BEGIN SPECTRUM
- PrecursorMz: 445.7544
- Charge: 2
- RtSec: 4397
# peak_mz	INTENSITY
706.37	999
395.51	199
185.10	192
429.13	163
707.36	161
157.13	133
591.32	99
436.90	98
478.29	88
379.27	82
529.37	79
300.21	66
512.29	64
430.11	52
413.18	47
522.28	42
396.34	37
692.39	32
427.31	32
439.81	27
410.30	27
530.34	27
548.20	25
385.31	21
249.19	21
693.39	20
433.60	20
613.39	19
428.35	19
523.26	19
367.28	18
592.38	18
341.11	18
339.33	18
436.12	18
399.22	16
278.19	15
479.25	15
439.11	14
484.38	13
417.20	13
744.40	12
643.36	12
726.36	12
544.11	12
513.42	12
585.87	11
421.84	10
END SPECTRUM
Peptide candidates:
#1 ALDLVTMK (99%)
Formula: C39H71N9O12S
Precursor mass error: -0.0 ppm
Intensity explained: 67%
Backbone bonds with an ion: 5 of 7
Annotation: 379.27 (y3), 478.29 (y4), 591.32 (y5), 706.37 (y6), 410.30 (y7^2), 185.10 (b2), 300.21 (b3), 413.18 (b4), 512.29 (b5), 157.13 (a2), 385.31 (a4), 436.90 (precursor-H2O^2), 479.25 (y4 iso1), 513.42 (b5 iso1), 592.38 (y5 iso1), 707.36 (y6 iso1)

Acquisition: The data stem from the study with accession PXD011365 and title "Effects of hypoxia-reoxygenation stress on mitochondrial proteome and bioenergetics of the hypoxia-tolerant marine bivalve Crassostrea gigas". The origin of the sample is Magallana gigas. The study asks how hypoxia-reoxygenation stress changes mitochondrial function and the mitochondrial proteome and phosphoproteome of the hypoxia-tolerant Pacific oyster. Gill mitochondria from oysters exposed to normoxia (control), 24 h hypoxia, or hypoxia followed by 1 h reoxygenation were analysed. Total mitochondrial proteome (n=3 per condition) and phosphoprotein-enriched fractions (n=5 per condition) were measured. Recorded for this sample: material: gill mitochondria; extract: phosphoprotein-enriched mitochondrial proteins. Enzymatic digestion was performed using trypsin. Fragmentation = CID. Expect fragment mass errors of up to 0.5 m/z.